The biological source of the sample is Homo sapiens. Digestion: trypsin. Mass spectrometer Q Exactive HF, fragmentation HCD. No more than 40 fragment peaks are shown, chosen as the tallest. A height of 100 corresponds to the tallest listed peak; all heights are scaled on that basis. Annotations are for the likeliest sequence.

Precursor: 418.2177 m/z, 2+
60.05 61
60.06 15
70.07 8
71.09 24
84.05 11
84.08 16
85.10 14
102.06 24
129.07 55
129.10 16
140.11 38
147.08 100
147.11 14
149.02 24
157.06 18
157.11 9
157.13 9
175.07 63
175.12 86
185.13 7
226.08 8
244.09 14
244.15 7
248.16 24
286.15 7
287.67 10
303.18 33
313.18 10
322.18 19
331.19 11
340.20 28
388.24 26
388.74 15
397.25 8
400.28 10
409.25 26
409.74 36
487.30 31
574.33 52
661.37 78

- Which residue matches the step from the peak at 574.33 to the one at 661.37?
  A difference of 87.04 is observed; it matches serine (S), residue mass 87.03.

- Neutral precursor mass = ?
  Applying (m/z − 1.00728) × 2 yields 834.421 Da.

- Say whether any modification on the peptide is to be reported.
  Affirmative: propionylation on K5.

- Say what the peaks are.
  {"a1": 60.05, "Q-NH3 immonium": 84.05, "a2": 147.08, "b2-H2O": 157.06, "y1-H2O": 157.11, "b2": 175.07, "y1": 175.12, "b3-H2O": 244.09, "y4++": 287.67, "y2": 303.18, "y5-H2O++": 322.18, "y5++": 331.19, "y3": 487.30, "y4": 574.33, "y5": 661.37}

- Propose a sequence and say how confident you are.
  SSSSK[Propionyl]QR
Confidence in the match: probable

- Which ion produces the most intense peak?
  m/z 147.08 corresponds to a2, i.e. the first 2 residues (SS), charge 1+, minus CO.

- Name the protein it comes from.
  Protein canopy homolog 3 (CNPY3, Q9BT09), residues 240 to 246.

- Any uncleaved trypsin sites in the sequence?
  No, none.

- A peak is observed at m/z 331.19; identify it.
  The ion y5++ gives the peak at m/z 331.19; it corresponds to the last 5 residues (SSKQR), charge 2+.